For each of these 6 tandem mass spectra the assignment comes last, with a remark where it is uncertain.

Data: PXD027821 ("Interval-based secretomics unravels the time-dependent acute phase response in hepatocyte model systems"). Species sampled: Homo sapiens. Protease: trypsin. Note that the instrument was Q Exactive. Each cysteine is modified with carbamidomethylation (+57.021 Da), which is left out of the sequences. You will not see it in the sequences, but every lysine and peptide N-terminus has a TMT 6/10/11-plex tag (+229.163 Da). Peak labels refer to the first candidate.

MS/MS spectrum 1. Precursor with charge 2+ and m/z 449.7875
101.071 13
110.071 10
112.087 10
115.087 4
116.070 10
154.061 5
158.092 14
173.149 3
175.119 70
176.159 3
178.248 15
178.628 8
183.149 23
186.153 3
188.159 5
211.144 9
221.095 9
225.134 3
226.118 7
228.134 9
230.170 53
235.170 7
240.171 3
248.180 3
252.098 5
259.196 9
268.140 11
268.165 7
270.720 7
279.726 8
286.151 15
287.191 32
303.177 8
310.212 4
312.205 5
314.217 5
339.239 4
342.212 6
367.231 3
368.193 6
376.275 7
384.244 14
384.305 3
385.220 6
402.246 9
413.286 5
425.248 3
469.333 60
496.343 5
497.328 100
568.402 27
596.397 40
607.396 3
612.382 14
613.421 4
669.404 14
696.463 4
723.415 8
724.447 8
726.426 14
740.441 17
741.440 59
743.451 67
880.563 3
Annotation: none made
Shortlist: not identified

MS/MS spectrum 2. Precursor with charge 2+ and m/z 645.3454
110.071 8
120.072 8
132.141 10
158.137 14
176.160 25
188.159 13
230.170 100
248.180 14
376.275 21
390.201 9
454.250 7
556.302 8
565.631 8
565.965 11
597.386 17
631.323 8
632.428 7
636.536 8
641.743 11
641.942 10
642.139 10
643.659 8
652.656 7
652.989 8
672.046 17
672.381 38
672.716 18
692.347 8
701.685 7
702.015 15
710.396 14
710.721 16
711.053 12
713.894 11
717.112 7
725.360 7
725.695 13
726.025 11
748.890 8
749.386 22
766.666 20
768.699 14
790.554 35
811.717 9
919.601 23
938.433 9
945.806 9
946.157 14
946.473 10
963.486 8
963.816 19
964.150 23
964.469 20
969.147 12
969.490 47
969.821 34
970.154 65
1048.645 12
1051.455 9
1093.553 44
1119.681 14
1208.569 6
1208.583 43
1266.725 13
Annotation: none made
Shortlist: no reliable match

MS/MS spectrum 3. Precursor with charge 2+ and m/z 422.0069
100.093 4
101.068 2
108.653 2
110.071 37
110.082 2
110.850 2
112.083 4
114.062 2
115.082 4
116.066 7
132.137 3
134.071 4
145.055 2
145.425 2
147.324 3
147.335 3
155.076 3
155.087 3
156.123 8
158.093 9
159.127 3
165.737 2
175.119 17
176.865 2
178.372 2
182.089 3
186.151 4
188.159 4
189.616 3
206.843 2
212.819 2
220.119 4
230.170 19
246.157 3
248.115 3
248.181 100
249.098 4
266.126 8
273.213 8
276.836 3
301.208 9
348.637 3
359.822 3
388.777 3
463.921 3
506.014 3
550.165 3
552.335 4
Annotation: none made
Shortlist: none found

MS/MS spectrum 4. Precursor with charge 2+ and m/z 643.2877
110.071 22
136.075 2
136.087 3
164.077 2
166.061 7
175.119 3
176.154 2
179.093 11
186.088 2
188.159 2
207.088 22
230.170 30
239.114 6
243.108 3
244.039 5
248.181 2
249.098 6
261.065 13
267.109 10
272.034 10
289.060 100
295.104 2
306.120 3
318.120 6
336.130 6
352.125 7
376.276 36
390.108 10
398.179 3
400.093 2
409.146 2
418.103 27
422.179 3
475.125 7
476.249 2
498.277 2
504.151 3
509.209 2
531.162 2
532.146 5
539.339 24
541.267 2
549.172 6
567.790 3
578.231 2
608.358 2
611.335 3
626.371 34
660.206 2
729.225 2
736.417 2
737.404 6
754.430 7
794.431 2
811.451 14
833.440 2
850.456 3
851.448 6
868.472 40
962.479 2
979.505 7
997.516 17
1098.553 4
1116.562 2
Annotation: none made
Shortlist: none found

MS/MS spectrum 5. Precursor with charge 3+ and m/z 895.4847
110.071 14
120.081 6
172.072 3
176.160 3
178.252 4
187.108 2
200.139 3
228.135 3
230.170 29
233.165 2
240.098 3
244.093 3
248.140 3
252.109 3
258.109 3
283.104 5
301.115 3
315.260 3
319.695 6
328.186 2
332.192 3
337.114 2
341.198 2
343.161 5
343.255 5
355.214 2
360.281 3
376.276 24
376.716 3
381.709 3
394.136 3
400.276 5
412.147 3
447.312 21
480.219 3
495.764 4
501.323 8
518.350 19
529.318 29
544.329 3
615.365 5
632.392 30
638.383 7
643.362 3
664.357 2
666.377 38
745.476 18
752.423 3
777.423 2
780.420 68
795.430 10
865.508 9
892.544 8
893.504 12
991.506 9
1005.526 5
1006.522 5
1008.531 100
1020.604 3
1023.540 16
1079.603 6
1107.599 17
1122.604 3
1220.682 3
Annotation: none made
Shortlist: no confident match

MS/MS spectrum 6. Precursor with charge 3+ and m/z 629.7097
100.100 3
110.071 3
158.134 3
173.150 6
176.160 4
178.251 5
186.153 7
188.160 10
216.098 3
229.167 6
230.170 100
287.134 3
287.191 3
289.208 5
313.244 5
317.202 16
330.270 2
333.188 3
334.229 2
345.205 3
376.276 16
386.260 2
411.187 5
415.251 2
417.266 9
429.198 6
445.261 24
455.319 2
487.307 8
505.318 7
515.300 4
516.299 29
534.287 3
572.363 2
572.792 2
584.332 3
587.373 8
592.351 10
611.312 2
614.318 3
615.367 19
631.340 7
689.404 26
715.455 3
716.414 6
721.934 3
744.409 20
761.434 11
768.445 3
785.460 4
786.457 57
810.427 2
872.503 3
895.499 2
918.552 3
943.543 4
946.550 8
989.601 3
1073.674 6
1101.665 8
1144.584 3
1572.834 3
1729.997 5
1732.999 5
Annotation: none made
Shortlist: no reliable match